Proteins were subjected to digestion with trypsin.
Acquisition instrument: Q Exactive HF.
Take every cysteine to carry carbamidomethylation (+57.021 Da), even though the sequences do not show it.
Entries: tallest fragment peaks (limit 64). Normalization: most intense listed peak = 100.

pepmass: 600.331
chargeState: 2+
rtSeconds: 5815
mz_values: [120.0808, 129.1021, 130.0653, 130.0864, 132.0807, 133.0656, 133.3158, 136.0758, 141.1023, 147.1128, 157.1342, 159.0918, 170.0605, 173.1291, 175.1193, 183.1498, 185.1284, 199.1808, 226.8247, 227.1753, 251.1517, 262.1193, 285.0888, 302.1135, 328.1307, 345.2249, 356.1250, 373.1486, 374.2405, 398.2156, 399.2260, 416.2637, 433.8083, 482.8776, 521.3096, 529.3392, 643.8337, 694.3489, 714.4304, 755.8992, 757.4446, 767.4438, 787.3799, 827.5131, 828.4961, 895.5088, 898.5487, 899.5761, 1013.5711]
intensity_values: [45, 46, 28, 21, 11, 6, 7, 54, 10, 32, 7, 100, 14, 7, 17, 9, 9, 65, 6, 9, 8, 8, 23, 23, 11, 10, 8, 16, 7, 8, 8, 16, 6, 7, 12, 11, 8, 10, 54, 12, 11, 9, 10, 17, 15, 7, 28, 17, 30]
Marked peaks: 159.0918 is imm. W | 175.1193 is y1 | 302.1135 is b2 | 345.2249 is y3 | 373.1486 is b3 | 416.2637 is y4 | 529.3392 is y5 | 714.4304 is y7 | 827.5131 is y8 | 898.5487 is y9 | 1013.5711 is y10
Candidate: WDALNALAIGR (firm, 99%)
Modified residues: none | Elemental formula: C54H86N16O15 | Calculated monoisotopic mass: 1198.6459 Da | Explained intensity: 35% | Backbone bonds with an ion: 8 of 10 | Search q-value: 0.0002 | Measured neutral mass: 1198.647 Da | Order not shown by the fragments: N5-A6, I9-G10